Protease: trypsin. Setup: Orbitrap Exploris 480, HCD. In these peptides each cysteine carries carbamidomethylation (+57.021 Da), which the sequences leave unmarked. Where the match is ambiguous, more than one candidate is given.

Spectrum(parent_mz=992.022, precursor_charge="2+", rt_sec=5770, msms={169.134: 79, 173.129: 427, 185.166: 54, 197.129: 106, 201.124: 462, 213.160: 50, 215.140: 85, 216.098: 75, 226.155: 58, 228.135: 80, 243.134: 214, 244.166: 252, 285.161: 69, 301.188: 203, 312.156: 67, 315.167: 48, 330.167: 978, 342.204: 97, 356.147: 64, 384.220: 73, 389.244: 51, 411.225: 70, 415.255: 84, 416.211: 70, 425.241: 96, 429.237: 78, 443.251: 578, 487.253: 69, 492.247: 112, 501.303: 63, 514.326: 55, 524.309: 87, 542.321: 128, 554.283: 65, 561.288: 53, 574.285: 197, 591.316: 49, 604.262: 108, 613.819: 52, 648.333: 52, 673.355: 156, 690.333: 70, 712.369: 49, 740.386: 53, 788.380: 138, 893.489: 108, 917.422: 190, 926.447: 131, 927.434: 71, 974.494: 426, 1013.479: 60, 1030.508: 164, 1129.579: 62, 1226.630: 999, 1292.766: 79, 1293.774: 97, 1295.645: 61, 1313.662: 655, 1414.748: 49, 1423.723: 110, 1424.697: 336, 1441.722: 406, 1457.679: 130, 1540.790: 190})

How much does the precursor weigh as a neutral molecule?
The m/z less the proton mass (1.00728), all multiplied by 2, is 1982.029 Da.

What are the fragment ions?
244.166: y2 +PK | 301.188: y3 +G | 416.211: y4 +D | 487.253: y5 +A | 574.285: y6 +S | 673.355: y7 +V | 788.380: y8 +D | 917.422: y9 +E | 1030.508: y10 +I | 1129.579: y11 +V | 1226.630: y12 +P | 613.819: y12^2 | 1313.662: y13 +S | 1441.722: y14 +Q | 1540.790: y15 +V | 201.124: b2 +SI | 330.167: b3 +E | 443.251: b4 +L | 542.321: b5 +V | 226.155: y2-18 | 1013.479: y10-17 | 1295.645: y13-18 | 648.333: y13-18^2 | 1423.723: y14-18 | 1424.697: y14-17 | 312.156: b3-18 | 425.241: b4-18 | 524.309: b5-18 | 740.386: b7-17 | 173.129: a2 | 415.255: a4 | 514.326: a5 | 169.134: int(PV-28) | 185.166: int(LV-28) | 197.129: int(PV) | 213.160: int(LV) | 215.140: int(IE-28) | 216.098: int(QS) | 228.135: int(VQ) | 243.134: int(IE) | 315.167: int(VQS) | 342.204: int(ELV) | 554.283: int(PVIED)

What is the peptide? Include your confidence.
SIELVQSPVIEDVSADGPK
Match confidence: near certain, 99%

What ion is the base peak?
The ion at m/z 1226.630 is y12, corresponding to the last 12 residues (PVIEDVSADGPK), charge 1+.

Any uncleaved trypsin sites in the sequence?
The peptide contains none.

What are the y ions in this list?
y2, y3, y4, y5, y6, y7, y8, y9, y10, y11, y12, y13, y14 and y15.

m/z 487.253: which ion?
That peak, m/z 487.253, is y5: the last 5 residues (ADGPK), charge 1+.